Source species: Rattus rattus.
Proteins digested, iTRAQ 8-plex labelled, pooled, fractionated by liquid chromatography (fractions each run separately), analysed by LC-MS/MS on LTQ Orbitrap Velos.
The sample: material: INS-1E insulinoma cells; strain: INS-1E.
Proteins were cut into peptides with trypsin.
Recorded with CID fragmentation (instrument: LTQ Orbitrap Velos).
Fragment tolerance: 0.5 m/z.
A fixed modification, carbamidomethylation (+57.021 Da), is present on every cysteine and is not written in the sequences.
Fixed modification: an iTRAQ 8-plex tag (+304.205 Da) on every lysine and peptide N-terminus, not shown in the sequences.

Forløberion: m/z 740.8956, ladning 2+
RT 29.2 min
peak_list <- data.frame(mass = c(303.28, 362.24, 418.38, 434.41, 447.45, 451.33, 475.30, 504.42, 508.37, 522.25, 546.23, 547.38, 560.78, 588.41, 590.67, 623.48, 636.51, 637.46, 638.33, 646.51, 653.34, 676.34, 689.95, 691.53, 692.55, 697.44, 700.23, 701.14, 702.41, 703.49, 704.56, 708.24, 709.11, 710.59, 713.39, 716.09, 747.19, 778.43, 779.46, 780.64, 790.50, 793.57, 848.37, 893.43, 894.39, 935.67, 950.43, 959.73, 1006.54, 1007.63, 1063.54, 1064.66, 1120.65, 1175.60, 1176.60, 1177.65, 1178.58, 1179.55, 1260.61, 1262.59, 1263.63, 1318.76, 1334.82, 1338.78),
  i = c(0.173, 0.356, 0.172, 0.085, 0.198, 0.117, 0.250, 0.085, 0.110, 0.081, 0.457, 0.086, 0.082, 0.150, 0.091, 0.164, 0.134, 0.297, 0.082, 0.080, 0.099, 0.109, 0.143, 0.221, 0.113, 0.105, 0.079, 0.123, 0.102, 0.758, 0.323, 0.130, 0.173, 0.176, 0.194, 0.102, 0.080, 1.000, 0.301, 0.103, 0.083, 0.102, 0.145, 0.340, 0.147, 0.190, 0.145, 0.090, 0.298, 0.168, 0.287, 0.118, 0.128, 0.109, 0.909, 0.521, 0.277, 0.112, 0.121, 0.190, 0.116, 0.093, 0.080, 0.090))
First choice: GIIDSTTGEQR, very strong, 99%
Modifications: only the fixed ones
Chemical formula: C54[13C]7H105N18[15N]O23
Intensity explained: 39%
Bonds covered: 6 of 10
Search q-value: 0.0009
Residues whose order the peaks leave open: T6-E9, Q10-R11
Matched peaks: 303.28 -> y2+ | 691.53 -> y6+ | 778.43 -> y7+ | 893.43 -> y8+ | 1006.54 -> y9+ | 362.24 -> b1+ | 475.30 -> b2+ | 588.41 -> b3+ | 703.49 -> b4+ | 790.50 -> b5+ | 447.45 -> a2+ or y8++ | 692.55 -> y6+ isotope | 704.56 -> b4+ isotope | 779.46 -> y7+ isotope | 894.39 -> y8+ isotope | 1007.63 -> y9+ isotope